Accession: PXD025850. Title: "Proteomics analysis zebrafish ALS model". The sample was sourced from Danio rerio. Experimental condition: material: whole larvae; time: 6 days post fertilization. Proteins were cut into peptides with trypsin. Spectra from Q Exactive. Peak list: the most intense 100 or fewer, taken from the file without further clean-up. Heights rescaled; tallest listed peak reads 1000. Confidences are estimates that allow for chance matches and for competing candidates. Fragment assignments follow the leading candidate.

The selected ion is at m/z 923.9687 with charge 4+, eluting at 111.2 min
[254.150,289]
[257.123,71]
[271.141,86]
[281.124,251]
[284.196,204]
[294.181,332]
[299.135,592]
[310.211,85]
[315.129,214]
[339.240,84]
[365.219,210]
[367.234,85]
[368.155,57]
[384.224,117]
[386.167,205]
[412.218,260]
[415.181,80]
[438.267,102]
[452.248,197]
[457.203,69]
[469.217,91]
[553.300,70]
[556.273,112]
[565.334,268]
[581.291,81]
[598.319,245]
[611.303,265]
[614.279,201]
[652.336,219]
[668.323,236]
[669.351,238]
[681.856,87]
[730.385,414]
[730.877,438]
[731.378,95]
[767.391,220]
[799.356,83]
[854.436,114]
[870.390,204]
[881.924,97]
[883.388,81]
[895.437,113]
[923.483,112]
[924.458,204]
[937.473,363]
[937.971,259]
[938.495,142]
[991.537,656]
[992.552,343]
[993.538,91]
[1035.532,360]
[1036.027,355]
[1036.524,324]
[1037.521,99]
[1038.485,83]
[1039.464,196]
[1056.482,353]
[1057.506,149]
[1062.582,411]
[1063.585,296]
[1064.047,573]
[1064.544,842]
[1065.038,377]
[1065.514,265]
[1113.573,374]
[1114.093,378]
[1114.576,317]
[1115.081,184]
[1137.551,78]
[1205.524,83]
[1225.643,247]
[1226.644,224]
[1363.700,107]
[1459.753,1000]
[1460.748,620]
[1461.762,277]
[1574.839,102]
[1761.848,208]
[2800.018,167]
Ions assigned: y2 = 294.181, y3 = 365.219, y4 = 452.248, y5 = 565.334, y9 = 991.537, y10 = 1062.582, y11 = 1225.643, y12 2+ = 681.856, y13 = 1459.753, y13 2+ = 730.385, y17 2+ = 937.473, y19 2+ = 1035.532, y20 2+ = 1064.047, y21 2+ = 1113.573, b3 = 284.196, b6 = 598.319, b7 = 669.351, b9 = 854.436, b11 = 1056.482, b6-NH3 = 581.291, b7-NH3 = 652.336, b11-H2O = 1038.485, b11-NH3 = 1039.464, int. VGP = 254.150, int. NAA = 257.123, int. PSN-H2O = 281.124, int. PSN = 299.135, int. PVL = 310.211, int. AEN = 315.129, int. IVGP = 367.234, int. NIVG = 384.224, int. AENA = 386.167, int. PSNI = 412.218, int. LADD = 415.181, int. PHYA = 469.217, int. PVLADD = 611.303, y17 2+ 13C = 937.971, y19 2+ 13C = 1036.027, y19 2+ 13C2 = 1036.524, y10 13C = 1063.585, y20 2+ 13C = 1064.544, y20 2+ 13C2 = 1065.038, y11 13C = 1226.644, y13 13C = 1460.748, y13 13C2 = 1461.762
Candidate: VIAENAAGQSDPSNIVGPVLADDPHYAPTLDLSAFK (confidence 99%)
Elemental formula: C164H254N42O55
Matched intensity: 71%
Bonds covered: 18 of 35
Residues the ladder does not order: V1-A3, E4-A6, G8-Q9, S10-D11, P12-I15, P18-V19, L20-D23, P28-D31, F35-K36